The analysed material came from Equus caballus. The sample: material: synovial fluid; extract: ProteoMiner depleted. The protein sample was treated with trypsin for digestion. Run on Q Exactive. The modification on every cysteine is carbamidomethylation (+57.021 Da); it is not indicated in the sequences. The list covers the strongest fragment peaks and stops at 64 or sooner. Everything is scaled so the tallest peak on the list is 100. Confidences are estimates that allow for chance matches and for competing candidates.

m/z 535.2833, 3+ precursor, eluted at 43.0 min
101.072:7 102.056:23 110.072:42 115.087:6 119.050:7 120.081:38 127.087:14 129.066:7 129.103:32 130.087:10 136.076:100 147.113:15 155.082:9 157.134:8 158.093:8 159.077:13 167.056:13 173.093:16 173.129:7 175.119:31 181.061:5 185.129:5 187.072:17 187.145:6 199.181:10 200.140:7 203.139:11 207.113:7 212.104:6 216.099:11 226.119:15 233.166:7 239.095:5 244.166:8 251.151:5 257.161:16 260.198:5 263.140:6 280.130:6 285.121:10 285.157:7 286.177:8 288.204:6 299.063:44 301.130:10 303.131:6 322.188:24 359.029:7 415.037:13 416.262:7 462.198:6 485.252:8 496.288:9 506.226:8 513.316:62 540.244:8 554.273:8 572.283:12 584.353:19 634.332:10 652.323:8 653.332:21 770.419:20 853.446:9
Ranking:
1. AIHYSVYGEAPQIR (99%)
Monoisotopic mass: 1602.8154 Da; Mass error: +7.9 ppm; Share of listed intensity explained: 52%; Backbone bonds with an ion: 10 of 13; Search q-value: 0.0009; Protein match: SMB domain-containing protein (F6VTD3); Position in protein: 253-266
Fragment assignments:
101.072 7 immonium Q
102.056 23 immonium E
110.072 42 immonium H
115.087 6 unknown
119.050 7 unknown
120.081 38 unknown
127.087 14 unknown
129.066 7 unknown
129.103 32 unknown
130.087 10 unknown
136.076 100 immonium Y
147.113 15 unknown
155.082 9 unknown
157.134 8 a2
158.093 8 y1-NH3
159.077 13 GE-CO internal
167.056 13 unknown
173.093 16 unknown
173.129 7 unknown
175.119 31 y1
181.061 5 unknown
185.129 5 b2
187.072 17 GE internal
187.145 6 unknown
199.181 10 unknown
200.140 7 unknown
203.139 11 unknown
207.113 7 unknown
212.104 6 unknown
216.099 11 unknown
226.119 15 PQ internal
233.166 7 unknown
239.095 5 unknown
244.166 8 unknown
251.151 5 IH internal
257.161 16 y4²⁺
260.198 5 unknown
263.140 6 VY internal
280.130 6 unknown
285.121 10 unknown
285.157 7 unknown
286.177 8 unknown
288.204 6 y2
299.063 44 unknown
301.130 10 HY internal
303.131 6 unknown
322.188 24 b3
359.029 7 unknown
415.037 13 unknown
416.262 7 y3
462.198 6 unknown
485.252 8 b4
496.288 9 y4-NH3
506.226 8 unknown
513.316 62 y4
540.244 8 unknown
554.273 8 b5-H2O
572.283 12 b5
584.353 19 y5
634.332 10 unknown
652.323 8 unknown
653.332 21 unknown
770.419 20 y7
853.446 9 unknown